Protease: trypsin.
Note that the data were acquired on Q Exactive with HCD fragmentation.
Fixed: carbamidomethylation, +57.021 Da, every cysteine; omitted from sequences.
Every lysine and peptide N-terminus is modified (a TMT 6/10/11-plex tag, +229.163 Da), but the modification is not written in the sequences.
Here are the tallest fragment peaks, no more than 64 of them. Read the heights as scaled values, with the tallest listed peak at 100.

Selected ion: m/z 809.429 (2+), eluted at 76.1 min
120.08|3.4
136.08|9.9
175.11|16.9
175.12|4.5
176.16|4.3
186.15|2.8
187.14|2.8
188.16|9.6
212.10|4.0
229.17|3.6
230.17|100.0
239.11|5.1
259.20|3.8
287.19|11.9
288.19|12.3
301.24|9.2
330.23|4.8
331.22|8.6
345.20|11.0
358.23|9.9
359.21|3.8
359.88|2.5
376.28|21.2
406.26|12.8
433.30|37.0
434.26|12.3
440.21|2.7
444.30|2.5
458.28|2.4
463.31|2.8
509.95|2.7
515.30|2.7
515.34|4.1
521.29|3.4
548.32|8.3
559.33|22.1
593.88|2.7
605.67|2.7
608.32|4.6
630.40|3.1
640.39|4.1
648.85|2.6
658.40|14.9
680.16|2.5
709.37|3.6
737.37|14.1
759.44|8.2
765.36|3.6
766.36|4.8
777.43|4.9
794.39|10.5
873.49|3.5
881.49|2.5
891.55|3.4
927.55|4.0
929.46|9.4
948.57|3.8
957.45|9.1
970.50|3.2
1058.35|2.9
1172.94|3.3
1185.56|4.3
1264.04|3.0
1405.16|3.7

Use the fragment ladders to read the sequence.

With m/z 809.429 and charge 2+, the precursor has a neutral mass of 1616.843 Da.

Reading the y ions from the C-terminus, with water plus a proton (19.018) as the start:
y1 376.28: +357.26 = K(+229.16)
y2 433.30: +57.02 = G
y3 548.32: +115.02 = D
y ion 881.49: +333.17 = unidentified residues
Subtracting the last y ion from MH+: 736.36 = unidentified residues

b ions read from the N-terminal end; the starting point is a proton (1.007):
b1 287.19: +286.18 = G with the terminal +229.16
b2 434.26: +147.07 = F
b3 521.29: +87.03 = S
b4 608.32: +87.03 = S
b5 737.37: +129.05 = E
b6 794.39: +57.02 = G
b7 957.45: +163.06 = Y
b9 1185.56: +228.11 = a gap that may be D + L/I, or E + V, or M + P (this step gives no order)
From the final b ion to the whole peptide (MH+ minus water): 414.28 = a gap that may be G + K(+229.16) (this step gives no order)

b 957.45 plus y 548.32 differs from the neutral mass plus two protons by 113.09 = L/I

Peptide matched to the spectrum: GFSSEGYIDGK, computed mass 1616.845 Da. The mass differences alone cannot distinguish L from I.

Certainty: very high, 99%
Assigned peaks: 120.08 is immonium F, 136.08 is immonium Y, 230.17 is cleaved tag, 259.20 is a1, 287.19 is b1, 376.28 is y1, 406.26 is a2, 433.30 is y2, 434.26 is b2, 521.29 is b3, 548.32 is y3, 608.32 is b4, 709.37 is a5, 737.37 is b5, 794.39 is b6, 881.49 is y6, 929.46 is a7, 957.45 is b7, 1185.56 is b9